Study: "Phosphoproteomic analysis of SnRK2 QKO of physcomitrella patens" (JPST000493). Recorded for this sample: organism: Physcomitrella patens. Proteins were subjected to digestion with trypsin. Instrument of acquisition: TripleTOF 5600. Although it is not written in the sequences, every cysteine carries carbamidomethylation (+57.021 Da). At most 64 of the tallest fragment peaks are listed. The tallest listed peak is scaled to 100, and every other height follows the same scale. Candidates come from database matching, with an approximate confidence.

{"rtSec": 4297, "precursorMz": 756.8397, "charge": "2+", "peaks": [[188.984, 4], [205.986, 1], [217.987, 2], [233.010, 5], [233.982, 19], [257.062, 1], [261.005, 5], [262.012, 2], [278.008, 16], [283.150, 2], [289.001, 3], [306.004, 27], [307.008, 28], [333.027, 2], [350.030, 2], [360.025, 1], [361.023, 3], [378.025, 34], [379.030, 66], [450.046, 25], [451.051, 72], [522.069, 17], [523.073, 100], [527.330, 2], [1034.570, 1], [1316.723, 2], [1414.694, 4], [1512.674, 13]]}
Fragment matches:
| m/z | ion |
|---|---|
| 527.330 | y5 |
| 1034.570 | y11-H3PO4 |
| 283.150 | b3-H3PO4 |
| 1512.674 | prec |
Best hit: RGS[+79.9663]PVANGS[+79.9663]PIAAR
How sure: 60%
Alternatives: something unlisted (prob. 40%)
Observed mass: 1511.665 Da